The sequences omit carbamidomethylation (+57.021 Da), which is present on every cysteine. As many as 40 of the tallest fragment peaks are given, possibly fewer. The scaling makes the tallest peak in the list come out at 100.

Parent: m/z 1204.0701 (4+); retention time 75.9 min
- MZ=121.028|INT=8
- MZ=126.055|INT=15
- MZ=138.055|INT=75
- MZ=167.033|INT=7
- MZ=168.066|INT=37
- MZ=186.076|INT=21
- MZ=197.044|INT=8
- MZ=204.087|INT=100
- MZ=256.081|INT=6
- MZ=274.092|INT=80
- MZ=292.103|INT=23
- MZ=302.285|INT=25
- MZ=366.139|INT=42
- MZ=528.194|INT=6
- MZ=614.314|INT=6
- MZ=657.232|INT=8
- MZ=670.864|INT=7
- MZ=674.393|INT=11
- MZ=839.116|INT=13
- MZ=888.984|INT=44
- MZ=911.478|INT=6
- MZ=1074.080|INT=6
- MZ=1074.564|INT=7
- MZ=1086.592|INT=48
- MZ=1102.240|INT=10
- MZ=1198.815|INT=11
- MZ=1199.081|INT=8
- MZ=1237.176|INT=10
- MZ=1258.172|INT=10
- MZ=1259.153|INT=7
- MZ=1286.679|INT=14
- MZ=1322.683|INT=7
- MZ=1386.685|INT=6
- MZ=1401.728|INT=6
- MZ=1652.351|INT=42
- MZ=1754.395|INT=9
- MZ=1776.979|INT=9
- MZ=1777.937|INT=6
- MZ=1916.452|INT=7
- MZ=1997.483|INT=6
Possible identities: unassigned
Precursor neutral mass: 4812.251 Da

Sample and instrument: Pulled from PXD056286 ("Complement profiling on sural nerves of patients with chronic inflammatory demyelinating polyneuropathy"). Material from Homo sapiens was analysed. Conditions of this sample: material: sural nerve. The enzyme used for digestion was trypsin. These are HCD spectra acquired on Q Exactive HF.